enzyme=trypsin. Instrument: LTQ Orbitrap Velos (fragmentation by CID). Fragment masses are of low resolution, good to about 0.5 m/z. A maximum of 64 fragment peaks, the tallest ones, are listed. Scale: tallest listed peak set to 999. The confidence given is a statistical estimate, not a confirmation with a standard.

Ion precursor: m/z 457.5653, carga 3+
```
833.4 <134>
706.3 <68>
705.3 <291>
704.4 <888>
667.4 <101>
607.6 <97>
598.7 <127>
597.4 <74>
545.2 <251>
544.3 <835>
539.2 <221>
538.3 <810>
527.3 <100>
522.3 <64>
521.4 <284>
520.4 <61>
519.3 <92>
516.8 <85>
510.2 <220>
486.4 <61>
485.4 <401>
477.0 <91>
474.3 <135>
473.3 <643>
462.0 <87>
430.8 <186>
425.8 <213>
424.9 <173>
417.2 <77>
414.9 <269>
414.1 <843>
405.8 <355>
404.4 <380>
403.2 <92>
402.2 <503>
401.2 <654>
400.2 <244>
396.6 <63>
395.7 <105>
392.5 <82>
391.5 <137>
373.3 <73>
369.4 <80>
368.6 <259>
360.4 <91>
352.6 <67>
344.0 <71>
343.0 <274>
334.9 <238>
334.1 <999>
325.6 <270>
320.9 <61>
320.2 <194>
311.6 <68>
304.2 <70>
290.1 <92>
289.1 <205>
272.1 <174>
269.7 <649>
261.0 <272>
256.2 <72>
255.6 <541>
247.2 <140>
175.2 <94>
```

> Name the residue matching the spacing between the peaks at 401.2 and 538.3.
That is a gap of 137.1, so it matches histidine (H) (residue mass 137.1).

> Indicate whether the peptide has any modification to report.
Yes, list a TMT 6/10/11-plex tag on the N-terminus and carbamidomethylation on C5.

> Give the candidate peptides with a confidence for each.
[TMT6plex]-GNHEC[Carbamidomethyl]AAINR
Est. probability: 99%
Next best: none

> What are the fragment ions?
175.2: y1; 269.7: b3(2+); 272.1: y2-17; 289.1: y2; 334.1: b4(2+); 352.6: y6(2+); 373.3: a2; 401.2: b2; 402.2: y3; 403.2: y3 13C; 414.1: b5(2+); 417.2: y7(2+); 473.3: y4; 474.3: y4 13C; 485.4: b7(2+); 510.2: a3; 527.3: y5-17; 538.3: b3; 539.2: b3 13C; 544.3: y5; 545.2: y5 13C; 598.7: b9(2+); 667.4: b4; 704.4: y6; 705.3: y6 13C; 833.4: y7

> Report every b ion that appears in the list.
b2, b3, b4, b5, b7 and b9.